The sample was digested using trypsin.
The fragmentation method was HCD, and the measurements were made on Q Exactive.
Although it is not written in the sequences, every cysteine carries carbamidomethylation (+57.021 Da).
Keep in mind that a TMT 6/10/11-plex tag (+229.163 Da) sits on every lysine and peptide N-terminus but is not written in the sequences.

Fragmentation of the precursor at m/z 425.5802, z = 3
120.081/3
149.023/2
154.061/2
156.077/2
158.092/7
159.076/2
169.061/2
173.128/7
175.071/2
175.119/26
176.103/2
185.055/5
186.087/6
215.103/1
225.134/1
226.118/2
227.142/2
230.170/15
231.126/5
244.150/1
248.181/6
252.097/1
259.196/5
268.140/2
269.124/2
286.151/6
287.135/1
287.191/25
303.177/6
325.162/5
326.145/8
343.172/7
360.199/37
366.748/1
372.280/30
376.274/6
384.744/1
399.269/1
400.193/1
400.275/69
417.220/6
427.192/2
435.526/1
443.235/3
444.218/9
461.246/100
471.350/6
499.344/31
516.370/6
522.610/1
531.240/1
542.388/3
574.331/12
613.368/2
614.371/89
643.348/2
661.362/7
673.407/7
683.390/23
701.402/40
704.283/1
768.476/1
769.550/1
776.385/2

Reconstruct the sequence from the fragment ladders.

Converting the precursor at m/z 425.5802 (3+) to neutral mass gives 1273.719 Da.

In the y series, reading runs from the C-terminus and begins at water plus a proton (19.018):
y1 175.119: +156.101 = R
y2 303.177: +128.058 = Q
y3 360.199: +57.022 = G
y4 461.246: +101.047 = T
y5 574.331: +113.085 = L/I
y6 661.362: +87.031 = S
y7 776.385: +115.023 = D
From: last y ion; to: whole peptide (MH+); difference: 498.34 = a gap consistent with L/I + R, after taking off the terminal +229.16

b ladder from the N-terminus, baseline proton = 1.007:
b1 287.191: +286.184 = G with the terminal +229.16
b2 400.275: +113.084 = L/I
b3 499.344: +99.069 = V
b4 614.371: +115.027 = D
b5 701.402: +87.031 = S

With a calculated mass of 1273.719 Da, GIVDSITGQR is the matched peptide. These steps cannot tell L from I.

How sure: secure
Peak identities: 461.246 is y4, 614.371 is b4, 400.275 is b2, 701.402 is b5, 360.199 is y3, 499.344 is b3, 372.280 is a2, 175.119 is y1, 287.191 is b1, 683.390 is b5-H2O, 230.170 is whole tag, 574.331 is y5, 444.218 is y4-NH3, 158.092 is y1-NH3, 661.362 is y6, 343.172 is y3-NH3, 673.407 is a5, 471.350 is a3, 186.087 is internal GQ, 303.177 is y2, 286.151 is y2-NH3, 231.126 is y4 2+, 259.196 is a1, 443.235 is y4-H2O, 269.124 is internal TGQ-H2O, 159.076 is internal TG, 776.385 is y7, 643.348 is y6-H2O, 287.135 is internal TGQ, 215.103 is internal VD